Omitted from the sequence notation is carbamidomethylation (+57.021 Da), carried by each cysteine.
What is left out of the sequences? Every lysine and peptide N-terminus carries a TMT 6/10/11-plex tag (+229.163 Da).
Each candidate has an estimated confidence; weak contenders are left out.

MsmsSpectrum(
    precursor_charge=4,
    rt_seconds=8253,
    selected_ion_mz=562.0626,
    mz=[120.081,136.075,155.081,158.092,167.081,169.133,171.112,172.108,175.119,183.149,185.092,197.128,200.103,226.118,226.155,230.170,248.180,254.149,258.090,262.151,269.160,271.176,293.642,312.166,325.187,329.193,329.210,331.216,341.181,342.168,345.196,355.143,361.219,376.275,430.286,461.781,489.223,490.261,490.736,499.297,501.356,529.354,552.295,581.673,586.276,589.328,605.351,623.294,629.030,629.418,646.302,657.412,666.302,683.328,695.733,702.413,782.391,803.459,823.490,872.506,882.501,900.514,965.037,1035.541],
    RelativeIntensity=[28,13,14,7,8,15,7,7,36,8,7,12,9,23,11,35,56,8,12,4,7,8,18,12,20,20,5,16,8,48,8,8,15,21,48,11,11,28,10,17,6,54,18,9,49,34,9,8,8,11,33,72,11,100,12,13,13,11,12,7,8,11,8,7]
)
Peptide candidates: {"TVVQPSVGAAAGPVVPPCPGR": "99%"}
PTMs: only the fixed ones | Formula: C96[13C]4H166N27[15N]O28S | Theoretical neutral mass: 2244.2252 Da | Bonds covered: 11 of 20 | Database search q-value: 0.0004 | From protein: Alpha-2-HS-glycoprotein (AHSG, P02765) | Position in protein: 341-361 | Taxon: Homo sapiens | Measured neutral mass: 2244.221 Da | Order taken from the database: P5-A11, G12-V14, P19-G20
Annotated peaks: {"y6": 683.328, "b4": 657.412, "b3": 529.354, "y5": 586.276, "y6^2": 342.168, "b2": 430.286, "y1": 175.119, "whole tag": 230.170, "int(QP)": 226.118, "int(VQP)": 325.187, "y3": 329.193, "y5^2": 293.642, "b1": 331.216, "int(PV-CO)": 169.133, "int(GP)": 155.081, "y7": 782.391, "b6-H2O": 823.490, "int(PC)": 258.090, "y3-NH3": 312.166, "int(PV)": 197.128, "y4": 489.223, "a4": 629.418, "y6-NH3": 666.302, "int(GAA)": 200.103, "int(PSVG)": 341.181, "int(PS-H2O)": 167.081, "int(PPC)": 355.143, "int(GPV)": 254.149, "y1-NH3": 158.092, "int(PS)": 185.092, "y10": 1035.541, "a3": 501.356}

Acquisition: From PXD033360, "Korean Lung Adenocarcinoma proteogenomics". The sample was sourced from Homo sapiens. The sample: material: lung tissue; clinical group: never-smoker lung adenocarcinoma without EGFR or ALK alteration; extract: tryptic peptides, high-pH reversed-phase fraction, global proteome; fraction: 24. The protein sample was treated with trypsin for digestion. Instrument and fragmentation method: Q Exactive, HCD.